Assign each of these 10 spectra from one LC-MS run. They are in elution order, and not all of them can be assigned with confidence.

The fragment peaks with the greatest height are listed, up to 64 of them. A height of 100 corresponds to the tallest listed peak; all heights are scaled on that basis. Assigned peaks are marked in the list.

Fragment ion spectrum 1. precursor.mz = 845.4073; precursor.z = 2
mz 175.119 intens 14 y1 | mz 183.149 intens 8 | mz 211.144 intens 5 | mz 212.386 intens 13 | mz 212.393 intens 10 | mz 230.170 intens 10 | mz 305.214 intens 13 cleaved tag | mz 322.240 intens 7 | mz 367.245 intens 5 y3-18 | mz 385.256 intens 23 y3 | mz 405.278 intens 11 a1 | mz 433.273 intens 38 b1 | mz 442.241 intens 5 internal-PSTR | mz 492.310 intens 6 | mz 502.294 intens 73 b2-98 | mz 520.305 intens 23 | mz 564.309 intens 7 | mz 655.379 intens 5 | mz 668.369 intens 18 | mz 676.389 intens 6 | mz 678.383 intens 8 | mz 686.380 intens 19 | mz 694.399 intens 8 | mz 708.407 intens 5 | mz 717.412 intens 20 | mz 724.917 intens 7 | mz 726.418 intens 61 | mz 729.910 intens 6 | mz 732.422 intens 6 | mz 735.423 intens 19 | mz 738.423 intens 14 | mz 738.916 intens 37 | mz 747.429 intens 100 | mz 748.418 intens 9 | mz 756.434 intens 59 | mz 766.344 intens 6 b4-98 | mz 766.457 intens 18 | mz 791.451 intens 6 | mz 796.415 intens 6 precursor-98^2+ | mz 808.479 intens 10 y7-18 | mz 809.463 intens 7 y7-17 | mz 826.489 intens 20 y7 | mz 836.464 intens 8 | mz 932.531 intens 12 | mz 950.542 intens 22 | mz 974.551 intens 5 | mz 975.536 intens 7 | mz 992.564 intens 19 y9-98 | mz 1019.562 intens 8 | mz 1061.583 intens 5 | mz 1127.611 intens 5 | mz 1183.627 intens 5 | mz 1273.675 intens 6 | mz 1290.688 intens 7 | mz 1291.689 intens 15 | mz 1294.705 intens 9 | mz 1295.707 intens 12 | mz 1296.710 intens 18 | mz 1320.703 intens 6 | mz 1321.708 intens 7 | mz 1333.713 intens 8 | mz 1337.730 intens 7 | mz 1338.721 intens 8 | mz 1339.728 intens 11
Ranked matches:
#1 (tmtpro)-QS(ph)PS(ph)PSTRPIR [0.90]

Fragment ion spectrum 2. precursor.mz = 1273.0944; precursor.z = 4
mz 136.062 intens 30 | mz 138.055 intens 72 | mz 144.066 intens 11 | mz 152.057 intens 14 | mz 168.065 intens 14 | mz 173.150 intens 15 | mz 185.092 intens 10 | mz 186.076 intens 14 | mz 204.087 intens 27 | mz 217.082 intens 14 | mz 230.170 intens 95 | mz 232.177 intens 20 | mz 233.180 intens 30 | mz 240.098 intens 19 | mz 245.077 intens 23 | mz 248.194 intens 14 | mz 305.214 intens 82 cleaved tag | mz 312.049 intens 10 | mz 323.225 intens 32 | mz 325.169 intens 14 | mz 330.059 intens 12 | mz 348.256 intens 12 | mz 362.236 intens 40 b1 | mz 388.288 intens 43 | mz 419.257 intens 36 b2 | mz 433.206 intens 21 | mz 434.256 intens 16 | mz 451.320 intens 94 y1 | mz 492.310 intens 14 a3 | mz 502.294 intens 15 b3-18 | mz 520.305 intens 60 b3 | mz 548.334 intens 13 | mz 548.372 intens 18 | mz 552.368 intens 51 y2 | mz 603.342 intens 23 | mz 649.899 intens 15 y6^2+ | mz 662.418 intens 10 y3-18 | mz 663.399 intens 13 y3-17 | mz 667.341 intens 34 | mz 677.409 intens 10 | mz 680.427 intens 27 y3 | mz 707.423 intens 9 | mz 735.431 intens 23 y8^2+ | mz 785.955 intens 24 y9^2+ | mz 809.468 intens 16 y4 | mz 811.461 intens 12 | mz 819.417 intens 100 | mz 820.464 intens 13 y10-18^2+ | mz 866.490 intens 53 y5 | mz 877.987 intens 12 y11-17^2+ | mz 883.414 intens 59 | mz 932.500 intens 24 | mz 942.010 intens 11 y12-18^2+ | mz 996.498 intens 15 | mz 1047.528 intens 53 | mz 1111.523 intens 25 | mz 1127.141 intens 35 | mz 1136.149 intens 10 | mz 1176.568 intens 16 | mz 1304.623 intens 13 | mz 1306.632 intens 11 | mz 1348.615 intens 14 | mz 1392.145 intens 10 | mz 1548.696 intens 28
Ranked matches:
#1 (tmtpro)-GGTMT(ph)DLDEQDDESMETTGK(tmtpro)DEDENSTGNK(tmtpro)GEQTK(tmtpro) [0.65]
#2 (tmtpro)-GGTMTDLDEQDDESMETTGK(tmtpro)DEDENS(ph)TGNK(tmtpro)GEQTK(tmtpro) [0.20]

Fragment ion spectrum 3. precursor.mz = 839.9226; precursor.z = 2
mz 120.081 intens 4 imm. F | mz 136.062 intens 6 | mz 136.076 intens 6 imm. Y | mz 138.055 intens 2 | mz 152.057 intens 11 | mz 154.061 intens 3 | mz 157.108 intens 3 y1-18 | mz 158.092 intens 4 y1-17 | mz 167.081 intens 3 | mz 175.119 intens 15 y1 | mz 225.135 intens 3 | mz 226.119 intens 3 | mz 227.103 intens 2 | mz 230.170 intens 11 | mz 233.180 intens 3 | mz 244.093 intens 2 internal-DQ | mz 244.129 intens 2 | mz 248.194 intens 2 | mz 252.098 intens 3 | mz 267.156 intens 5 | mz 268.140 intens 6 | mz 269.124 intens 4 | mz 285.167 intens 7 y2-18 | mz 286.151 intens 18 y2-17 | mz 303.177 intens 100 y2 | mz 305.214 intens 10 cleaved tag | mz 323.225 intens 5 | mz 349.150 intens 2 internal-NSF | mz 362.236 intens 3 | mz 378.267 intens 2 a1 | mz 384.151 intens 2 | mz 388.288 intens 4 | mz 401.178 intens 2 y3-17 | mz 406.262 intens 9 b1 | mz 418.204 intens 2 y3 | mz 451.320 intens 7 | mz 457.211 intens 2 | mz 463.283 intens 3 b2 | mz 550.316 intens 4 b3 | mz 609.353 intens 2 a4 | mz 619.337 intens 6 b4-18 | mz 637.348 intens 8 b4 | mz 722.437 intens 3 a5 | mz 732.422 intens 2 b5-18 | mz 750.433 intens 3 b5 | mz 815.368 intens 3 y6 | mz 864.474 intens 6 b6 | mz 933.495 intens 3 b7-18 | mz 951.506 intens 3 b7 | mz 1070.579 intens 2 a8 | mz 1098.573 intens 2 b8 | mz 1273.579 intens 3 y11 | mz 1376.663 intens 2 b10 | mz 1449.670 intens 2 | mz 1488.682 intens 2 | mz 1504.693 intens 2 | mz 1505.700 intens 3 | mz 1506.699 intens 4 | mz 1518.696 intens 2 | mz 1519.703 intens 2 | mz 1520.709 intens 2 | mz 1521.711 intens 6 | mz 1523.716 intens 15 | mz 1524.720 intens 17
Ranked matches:
#1 (tmtpro)-TGSSLNSFYDQR [0.99]

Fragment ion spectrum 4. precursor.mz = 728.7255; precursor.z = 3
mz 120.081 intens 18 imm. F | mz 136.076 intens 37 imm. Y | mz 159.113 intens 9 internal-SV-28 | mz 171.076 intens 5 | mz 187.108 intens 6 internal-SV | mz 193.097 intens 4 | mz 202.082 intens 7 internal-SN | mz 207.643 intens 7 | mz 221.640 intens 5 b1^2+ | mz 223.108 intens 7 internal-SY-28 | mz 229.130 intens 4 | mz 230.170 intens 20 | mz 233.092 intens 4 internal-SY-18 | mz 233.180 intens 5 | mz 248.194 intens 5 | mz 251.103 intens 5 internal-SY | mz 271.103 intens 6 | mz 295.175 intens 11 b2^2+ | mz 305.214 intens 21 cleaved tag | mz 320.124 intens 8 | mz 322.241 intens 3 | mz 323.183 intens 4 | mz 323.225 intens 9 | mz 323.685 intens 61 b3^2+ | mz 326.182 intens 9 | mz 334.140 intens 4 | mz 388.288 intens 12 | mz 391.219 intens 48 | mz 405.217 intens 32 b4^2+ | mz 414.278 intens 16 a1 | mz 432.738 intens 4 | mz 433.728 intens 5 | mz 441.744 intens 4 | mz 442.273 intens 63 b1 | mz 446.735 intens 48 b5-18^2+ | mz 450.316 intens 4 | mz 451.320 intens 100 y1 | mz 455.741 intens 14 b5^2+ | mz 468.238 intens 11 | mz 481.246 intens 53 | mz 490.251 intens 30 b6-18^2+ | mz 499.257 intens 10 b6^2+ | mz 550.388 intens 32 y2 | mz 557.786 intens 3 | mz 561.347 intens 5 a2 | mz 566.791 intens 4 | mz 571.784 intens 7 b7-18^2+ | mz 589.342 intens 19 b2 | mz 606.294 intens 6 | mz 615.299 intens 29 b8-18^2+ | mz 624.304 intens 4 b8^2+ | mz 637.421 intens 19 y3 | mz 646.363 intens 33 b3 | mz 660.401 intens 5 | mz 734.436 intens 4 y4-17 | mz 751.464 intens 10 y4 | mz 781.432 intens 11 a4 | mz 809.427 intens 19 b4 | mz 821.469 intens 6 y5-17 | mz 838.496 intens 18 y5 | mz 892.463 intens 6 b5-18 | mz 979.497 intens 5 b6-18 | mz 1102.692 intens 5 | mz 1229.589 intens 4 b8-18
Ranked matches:
#1 (tmtpro)-HFGYTSYSVSNSVK(tmtpro) [0.99]

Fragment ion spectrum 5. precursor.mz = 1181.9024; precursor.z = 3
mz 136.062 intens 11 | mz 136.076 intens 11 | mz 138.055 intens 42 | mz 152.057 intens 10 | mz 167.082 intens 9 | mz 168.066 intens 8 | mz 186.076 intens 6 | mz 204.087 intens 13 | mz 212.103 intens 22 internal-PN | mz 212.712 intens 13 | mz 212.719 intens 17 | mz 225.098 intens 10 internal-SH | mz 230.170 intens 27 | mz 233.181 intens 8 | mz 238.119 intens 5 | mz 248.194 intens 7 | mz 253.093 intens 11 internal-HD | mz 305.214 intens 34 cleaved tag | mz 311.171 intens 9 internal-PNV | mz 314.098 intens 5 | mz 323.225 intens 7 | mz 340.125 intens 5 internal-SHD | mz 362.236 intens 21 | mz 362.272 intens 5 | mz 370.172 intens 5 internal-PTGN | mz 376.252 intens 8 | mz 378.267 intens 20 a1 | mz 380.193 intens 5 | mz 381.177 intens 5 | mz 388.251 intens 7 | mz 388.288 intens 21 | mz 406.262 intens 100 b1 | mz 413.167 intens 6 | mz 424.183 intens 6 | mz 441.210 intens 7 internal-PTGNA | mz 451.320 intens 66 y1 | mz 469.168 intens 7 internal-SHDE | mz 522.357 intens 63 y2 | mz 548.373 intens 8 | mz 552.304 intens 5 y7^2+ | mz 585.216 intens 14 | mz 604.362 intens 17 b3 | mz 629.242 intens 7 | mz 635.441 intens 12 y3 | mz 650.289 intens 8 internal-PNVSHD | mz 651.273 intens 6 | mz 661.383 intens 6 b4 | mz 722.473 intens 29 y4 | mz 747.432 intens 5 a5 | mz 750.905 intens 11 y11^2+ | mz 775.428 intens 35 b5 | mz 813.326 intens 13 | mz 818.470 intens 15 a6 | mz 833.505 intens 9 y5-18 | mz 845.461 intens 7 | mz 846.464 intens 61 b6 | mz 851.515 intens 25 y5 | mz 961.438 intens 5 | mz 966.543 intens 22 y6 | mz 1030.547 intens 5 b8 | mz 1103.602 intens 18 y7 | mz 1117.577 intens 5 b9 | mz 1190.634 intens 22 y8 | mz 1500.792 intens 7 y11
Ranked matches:
#1 (tmtpro)-TPTGNAPSSESDIDISS(ph)PNVSHDESIAK(tmtpro) [0.45]
#2 (tmtpro)-TPTGNAPSSES(ph)DIDISSPNVSHDESIAK(tmtpro) [0.35]
#3 (tmtpro)-TPTGNAPSSESDIDIS(ph)SPNVSHDESIAK(tmtpro) [0.10]
#4 (tmtpro)-TPTGNAPSS(ph)ESDIDISSPNVSHDESIAK(tmtpro) [0.05]

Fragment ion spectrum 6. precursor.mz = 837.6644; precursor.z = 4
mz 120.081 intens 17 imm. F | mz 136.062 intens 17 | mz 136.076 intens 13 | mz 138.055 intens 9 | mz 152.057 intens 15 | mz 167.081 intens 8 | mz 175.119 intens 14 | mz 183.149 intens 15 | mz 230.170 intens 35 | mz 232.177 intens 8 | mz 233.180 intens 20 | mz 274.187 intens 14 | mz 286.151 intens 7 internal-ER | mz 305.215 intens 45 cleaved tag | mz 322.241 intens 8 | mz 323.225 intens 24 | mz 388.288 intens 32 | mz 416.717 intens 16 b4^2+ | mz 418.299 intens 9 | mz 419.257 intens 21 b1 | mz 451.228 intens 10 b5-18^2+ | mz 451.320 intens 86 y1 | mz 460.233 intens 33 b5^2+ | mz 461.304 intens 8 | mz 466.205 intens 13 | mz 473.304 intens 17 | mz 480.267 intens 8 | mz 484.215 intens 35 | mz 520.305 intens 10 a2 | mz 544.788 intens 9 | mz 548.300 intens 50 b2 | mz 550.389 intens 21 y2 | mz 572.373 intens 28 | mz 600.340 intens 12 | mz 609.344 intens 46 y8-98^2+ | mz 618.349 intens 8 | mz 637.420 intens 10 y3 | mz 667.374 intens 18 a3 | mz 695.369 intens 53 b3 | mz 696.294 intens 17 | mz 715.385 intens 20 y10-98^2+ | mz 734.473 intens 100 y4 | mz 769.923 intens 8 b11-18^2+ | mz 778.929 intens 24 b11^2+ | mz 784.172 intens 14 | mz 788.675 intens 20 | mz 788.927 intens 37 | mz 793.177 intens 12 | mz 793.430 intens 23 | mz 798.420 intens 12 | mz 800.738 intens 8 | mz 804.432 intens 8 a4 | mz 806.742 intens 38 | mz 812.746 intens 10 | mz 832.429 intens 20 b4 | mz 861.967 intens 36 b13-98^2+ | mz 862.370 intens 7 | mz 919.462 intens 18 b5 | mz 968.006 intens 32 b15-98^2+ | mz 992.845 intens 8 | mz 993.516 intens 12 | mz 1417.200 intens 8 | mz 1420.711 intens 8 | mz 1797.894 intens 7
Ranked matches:
#1 (tmtpro)-NEFHSPIGLTRPS(ph)PDERES(ph)PSVK(tmtpro) [0.95]

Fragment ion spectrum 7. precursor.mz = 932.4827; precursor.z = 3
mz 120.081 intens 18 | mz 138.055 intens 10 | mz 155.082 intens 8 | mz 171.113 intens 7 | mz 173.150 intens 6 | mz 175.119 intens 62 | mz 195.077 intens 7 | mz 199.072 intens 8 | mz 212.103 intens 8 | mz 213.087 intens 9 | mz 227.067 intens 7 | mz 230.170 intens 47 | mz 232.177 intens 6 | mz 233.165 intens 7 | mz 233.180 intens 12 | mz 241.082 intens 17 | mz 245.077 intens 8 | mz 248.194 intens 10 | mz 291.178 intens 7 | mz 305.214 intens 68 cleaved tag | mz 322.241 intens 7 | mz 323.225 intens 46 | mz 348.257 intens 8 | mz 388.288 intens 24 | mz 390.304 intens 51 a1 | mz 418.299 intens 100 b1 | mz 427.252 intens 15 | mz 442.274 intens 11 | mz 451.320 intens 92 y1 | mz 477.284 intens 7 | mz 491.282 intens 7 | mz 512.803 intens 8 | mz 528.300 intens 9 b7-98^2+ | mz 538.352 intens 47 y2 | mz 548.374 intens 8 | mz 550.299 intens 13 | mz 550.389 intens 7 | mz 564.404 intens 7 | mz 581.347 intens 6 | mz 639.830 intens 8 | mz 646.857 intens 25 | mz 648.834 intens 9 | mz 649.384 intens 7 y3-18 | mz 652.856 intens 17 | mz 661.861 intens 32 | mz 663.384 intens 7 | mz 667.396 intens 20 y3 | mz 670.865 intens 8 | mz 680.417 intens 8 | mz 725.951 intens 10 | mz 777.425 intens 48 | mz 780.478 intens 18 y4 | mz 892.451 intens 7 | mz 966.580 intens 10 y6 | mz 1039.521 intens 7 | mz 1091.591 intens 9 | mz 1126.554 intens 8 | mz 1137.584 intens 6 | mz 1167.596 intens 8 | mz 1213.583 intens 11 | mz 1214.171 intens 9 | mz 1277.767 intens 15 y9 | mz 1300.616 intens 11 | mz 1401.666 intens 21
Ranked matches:
#1 (tmtpro)-LPNNS(ph)SRPST(ph)PTISVLESK(tmtpro) [0.35]
#2 (tmtpro)-LPNNSS(ph)RPST(ph)PTISVLESK(tmtpro) [0.20]
#3 (tmtpro)-LPNNS(ph)SRPS(ph)TPTISVLESK(tmtpro) [0.10]
#4 (tmtpro)-LPNNSS(ph)RPS(ph)TPTISVLESK(tmtpro) [0.05]

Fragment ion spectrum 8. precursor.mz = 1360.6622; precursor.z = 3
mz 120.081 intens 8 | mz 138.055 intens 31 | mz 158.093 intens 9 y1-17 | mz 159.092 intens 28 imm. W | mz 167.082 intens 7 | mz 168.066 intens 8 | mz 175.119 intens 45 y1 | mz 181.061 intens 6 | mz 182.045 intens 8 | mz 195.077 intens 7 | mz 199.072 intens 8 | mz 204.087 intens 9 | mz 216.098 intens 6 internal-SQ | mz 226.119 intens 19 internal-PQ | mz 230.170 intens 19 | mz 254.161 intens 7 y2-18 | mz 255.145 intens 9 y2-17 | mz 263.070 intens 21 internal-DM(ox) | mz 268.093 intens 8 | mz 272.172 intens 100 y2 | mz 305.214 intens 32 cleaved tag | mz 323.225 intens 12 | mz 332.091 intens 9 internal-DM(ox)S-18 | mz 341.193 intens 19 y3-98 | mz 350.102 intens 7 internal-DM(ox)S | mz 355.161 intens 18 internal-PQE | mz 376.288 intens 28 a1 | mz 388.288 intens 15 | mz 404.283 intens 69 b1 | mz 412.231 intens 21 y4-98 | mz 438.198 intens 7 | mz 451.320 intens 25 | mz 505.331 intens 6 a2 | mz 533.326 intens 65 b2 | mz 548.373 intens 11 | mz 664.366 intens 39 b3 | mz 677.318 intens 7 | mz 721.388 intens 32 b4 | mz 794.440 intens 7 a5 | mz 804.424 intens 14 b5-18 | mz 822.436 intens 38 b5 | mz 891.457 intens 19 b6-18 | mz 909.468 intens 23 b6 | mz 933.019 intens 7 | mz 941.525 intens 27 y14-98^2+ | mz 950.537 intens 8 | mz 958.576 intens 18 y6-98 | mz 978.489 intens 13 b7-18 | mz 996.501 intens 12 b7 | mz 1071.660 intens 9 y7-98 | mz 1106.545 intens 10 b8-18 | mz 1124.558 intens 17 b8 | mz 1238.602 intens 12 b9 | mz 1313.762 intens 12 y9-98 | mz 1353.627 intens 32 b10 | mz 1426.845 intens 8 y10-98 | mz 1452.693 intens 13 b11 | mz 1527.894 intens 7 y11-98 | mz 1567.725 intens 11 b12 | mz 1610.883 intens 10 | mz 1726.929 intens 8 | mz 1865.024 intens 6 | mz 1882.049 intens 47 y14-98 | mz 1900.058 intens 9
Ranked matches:
#1 (tmtpro)-VEMGTSSQNDVDM(ox)SWIPQETLNQINK(tmtpro)AS(ph)PR [0.99]

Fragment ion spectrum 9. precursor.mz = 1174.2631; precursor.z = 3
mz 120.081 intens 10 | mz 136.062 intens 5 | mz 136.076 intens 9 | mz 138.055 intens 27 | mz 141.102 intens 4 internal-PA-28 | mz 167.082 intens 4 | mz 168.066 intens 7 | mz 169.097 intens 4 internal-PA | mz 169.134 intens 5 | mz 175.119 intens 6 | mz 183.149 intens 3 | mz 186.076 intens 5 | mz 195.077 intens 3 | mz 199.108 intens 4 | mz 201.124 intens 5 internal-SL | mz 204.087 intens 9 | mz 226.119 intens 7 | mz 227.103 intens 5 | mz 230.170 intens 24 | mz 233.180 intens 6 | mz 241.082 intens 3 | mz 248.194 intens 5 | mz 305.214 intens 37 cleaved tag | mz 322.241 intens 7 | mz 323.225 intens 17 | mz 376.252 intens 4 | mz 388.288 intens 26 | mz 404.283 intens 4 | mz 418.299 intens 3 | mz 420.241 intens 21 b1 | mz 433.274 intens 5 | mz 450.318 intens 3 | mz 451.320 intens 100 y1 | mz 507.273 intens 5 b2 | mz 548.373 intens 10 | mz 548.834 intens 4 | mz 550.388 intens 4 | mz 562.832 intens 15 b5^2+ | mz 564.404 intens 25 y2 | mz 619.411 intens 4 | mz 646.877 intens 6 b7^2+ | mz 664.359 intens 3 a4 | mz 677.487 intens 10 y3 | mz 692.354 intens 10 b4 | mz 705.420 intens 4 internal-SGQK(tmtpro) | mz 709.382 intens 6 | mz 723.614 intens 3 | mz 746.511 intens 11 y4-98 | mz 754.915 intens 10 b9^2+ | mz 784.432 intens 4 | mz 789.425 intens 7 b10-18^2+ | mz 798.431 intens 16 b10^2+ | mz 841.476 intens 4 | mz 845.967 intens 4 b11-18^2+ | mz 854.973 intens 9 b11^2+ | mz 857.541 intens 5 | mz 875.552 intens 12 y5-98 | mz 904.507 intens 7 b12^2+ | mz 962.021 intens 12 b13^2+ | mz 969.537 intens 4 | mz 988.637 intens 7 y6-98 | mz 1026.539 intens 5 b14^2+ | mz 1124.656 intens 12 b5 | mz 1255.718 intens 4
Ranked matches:
#1 (tmtpro)-DSGQK(tmtpro)PASESLVDETS(ph)DIES(ph)LLK(tmtpro) [0.65]
#2 (tmtpro)-DSGQK(tmtpro)PASESLVDET(ph)SDIES(ph)LLK(tmtpro) [0.35]

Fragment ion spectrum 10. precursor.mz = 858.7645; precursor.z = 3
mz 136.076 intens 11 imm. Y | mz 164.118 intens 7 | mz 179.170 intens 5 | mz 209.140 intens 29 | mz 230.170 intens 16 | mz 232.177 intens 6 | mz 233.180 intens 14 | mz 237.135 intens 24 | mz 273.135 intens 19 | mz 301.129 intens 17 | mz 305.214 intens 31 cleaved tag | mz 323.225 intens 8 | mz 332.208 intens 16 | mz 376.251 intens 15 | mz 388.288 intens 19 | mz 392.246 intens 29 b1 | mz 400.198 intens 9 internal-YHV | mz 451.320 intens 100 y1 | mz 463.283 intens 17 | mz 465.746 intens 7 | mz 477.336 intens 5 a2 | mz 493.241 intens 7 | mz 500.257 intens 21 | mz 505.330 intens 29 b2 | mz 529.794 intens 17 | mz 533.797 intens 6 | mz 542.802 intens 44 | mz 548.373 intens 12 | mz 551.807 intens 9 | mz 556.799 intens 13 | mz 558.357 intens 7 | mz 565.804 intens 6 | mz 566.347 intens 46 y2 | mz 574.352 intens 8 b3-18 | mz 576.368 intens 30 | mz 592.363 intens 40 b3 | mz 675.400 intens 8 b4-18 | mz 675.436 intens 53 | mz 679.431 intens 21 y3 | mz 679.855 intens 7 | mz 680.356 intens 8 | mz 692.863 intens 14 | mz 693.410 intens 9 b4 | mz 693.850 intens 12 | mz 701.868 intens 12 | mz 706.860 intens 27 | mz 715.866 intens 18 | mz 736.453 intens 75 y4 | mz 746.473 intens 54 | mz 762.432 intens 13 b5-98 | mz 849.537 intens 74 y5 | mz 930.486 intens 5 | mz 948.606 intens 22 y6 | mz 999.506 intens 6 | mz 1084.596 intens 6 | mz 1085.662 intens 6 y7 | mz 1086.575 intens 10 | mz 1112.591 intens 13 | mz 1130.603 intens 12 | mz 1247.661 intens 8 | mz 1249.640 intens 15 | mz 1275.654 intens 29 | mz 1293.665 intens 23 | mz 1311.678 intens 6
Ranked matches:
#1 (tmtpro)-SLSTS(ph)GES(ph)LYHVLGLDK(tmtpro) [0.65]
#2 (tmtpro)-SLSTS(ph)GESLY(ph)HVLGLDK(tmtpro) [0.25]
#3 (tmtpro)-SLSTSGES(ph)LY(ph)HVLGLDK(tmtpro) [0.05]

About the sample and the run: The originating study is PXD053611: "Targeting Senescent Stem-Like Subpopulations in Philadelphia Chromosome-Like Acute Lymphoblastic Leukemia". The sample was prepared from Mus musculus. The study looks for mechanisms of therapeutic escape in CRLF2-rearranged Ph-like acute lymphoblastic leukemia patient-derived xenografts treated in vivo with the JAK inhibitor ruxolitinib. Leukemia cells harvested at five treatment timepoints from two xenograft models were combined in one TMT16 phosphoproteomics pool. The pool was fractionated, and each run is one fraction. Experimental condition: run type: fraction series; material: leukemia cells from xenograft; health: CRLF2-rearranged Ph-like B-cell acute lymphoblastic leukemia; treatment: ruxolitinib in vivo; extract: TiO2 phosphopeptide enrichment; mixed channels: ruxolitinib 0, 3, 7, 28, 56 days in two xenograft models; fraction: 15. Cleavage enzyme: trypsin. For these measurements the instrument was Q Exactive HF and fragmentation was done by HCD.